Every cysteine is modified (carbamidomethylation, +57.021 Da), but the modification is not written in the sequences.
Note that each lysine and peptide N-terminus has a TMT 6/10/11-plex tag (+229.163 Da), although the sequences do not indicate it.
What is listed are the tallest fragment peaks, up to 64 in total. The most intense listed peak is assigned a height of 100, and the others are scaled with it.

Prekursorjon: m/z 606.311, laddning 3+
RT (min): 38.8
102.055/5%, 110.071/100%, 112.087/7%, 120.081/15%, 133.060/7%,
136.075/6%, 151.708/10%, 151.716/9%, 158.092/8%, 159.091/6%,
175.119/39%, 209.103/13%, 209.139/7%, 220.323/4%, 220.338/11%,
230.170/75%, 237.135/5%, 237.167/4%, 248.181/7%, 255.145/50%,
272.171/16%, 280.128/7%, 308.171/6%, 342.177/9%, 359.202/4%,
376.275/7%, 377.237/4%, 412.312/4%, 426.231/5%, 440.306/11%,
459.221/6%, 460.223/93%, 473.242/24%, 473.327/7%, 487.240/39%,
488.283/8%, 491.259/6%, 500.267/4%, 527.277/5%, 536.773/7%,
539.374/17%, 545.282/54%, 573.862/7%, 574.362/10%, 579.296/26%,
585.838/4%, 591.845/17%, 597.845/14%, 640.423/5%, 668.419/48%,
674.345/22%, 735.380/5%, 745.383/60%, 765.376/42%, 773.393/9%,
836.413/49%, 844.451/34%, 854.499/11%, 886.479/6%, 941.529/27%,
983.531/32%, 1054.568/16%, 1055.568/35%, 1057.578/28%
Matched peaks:
m/z 175.119: y_1
m/z 488.283: y_4
m/z 674.345: y_6
m/z 745.383: y_7
m/z 844.451: y_8
m/z 491.259: y_9 2+
m/z 377.237: b_1
m/z 765.376: b_4
m/z 836.413: b_5
m/z 487.240: b_6 2+
m/z 536.773: b_7 2+
m/z 158.092: y_1-NH3
m/z 308.171: internal AHV
m/z 102.055: imm E
m/z 110.071: imm H
m/z 112.087: imm R-NH3
m/z 120.081: imm F
m/z 159.091: imm W
m/z 230.170: whole tag
Candidate peptides:
* FSWDAHVAGELAER: 98%
Chemical formula: C79[13C]4H122N21[15N]O24
Theoretical neutral mass: 1815.9107 Da
Share of listed intensity explained: 43%
Bond coverage: 8 of 13
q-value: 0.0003
Termini: one end was not made by the enzyme
Stretches of unproven order: S2-D4, G9-E10, L11-E13

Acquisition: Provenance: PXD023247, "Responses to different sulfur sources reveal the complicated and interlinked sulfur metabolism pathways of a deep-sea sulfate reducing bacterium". Sampled organism(s): Oceanidesulfovibrio marinus. The sample: run type: fraction series; strain: CS1; material: cells. Protease for the digest: trypsin. Tandem mass spectra were obtained on Q Exactive Plus by means of HCD fragmentation.